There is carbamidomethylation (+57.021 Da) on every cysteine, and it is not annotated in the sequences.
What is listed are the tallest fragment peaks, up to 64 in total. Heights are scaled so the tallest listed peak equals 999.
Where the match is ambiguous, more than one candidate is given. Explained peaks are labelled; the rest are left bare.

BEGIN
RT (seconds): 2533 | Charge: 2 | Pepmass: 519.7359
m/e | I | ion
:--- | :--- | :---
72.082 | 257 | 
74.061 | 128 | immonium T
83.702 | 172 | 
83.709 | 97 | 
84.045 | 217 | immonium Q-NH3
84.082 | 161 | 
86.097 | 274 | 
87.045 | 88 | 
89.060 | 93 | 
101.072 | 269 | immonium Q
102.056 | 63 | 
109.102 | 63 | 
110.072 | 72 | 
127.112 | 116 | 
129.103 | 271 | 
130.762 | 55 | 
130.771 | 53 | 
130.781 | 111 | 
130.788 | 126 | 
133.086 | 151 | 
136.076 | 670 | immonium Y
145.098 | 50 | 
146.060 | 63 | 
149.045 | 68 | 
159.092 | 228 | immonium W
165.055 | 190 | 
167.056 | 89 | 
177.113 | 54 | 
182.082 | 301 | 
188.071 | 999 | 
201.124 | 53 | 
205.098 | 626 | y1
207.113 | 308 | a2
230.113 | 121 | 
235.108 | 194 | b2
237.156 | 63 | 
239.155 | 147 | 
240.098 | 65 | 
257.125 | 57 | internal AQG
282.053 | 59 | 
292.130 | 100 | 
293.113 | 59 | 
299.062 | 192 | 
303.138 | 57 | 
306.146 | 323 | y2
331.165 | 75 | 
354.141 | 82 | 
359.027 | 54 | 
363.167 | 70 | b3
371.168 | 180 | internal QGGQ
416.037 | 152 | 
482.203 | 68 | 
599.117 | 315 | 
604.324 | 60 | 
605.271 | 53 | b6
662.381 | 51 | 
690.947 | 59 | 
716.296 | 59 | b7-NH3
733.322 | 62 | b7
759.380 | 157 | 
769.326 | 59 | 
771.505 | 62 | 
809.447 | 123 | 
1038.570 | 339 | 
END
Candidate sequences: {"YAQGGQQTW": "confident, 99%"}
Monoisotopic mass: 1037.4567 Da
Error: +0.6 ppm
Matched intensity: 34%
Bond coverage: 5 of 8
From protein: Filamin-A (FLNA, P21333)
Residues: 1763-1771
Species: Homo sapiens
Residues the ladder does not order: Y1-A2, G4-Q6

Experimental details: The sample originates from Homo sapiens. Protease: none. The peptides were measured on Q Exactive HF.